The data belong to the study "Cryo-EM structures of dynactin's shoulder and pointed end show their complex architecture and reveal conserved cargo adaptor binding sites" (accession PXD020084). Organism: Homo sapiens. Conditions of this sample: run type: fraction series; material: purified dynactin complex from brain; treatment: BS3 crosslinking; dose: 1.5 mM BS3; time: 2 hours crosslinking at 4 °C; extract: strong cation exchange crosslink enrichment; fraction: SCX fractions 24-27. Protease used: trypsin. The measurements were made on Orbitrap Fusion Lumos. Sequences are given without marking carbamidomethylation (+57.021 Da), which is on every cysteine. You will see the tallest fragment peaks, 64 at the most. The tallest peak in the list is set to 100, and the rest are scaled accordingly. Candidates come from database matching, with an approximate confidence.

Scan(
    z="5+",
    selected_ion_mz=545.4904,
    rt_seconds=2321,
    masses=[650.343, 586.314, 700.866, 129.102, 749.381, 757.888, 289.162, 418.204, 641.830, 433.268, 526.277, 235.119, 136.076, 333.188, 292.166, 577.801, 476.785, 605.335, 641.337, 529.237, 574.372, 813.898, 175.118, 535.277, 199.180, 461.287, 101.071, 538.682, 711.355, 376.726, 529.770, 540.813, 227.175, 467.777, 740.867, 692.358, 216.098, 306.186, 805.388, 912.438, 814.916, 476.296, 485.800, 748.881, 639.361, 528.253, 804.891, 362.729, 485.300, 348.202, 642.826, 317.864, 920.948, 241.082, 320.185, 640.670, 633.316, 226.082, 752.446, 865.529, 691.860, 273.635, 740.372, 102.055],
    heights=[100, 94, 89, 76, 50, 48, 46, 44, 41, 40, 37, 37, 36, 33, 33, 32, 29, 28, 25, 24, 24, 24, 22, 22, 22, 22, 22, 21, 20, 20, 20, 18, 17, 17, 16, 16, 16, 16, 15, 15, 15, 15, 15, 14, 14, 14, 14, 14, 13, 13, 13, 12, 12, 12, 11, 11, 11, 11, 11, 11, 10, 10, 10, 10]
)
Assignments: 175.12 y1 +R; 289.16 y2 +N; 418.20 y3 +E; 273.64 y4^2 +Q; 529.77 y8^2; 586.31 y9^2 +I; 650.34 y10^2 +Q; 700.87 y11^2 +T; 757.89 y12^2 +N; 292.17 b2 +YK; 526.28 b4 +PH; 639.36 b5 +I; 320.19 b5^2; 752.45 b6 +L; 376.73 b6^2; 865.53 b7 +L; 433.27 b7^2; 476.79 b8^2 +S; 540.81 b9^2 +Q; 605.34 b10^2 +E; 528.25 y4-H2O; 529.24 y4-NH3; 577.80 y9-NH3^2; 641.34 y10-H2O^2; 641.83 y10-NH3^2; 691.86 y11-H2O^2; 692.36 y11-NH3^2; 748.88 y12-H2O^2; 813.90 y13-NH3^2; 920.95 y15-H2O^2; 467.78 b8-H2O^2; 199.18 internal-IL-CO; 216.10 internal-SQ; 227.18 internal-IL; 235.12 internal-PH; 348.20 internal-PHI; 461.29 internal-PHIL; 476.30 internal-KPHI; 574.37 internal-PHILL; 101.07 Q immonium; 102.06 E immonium; 136.08 Y immonium
ID: YKPHILLSQENTQIRDLQQENR [confident, 99%]
Modified residues: none
Chemical formula: C117H191N37O38
Monoisotopic mass: 2722.4151 Da
Error: +0.2 ppm
From protein: Suppressor of IKBKE 1 (SIKE1, Q9BRV8)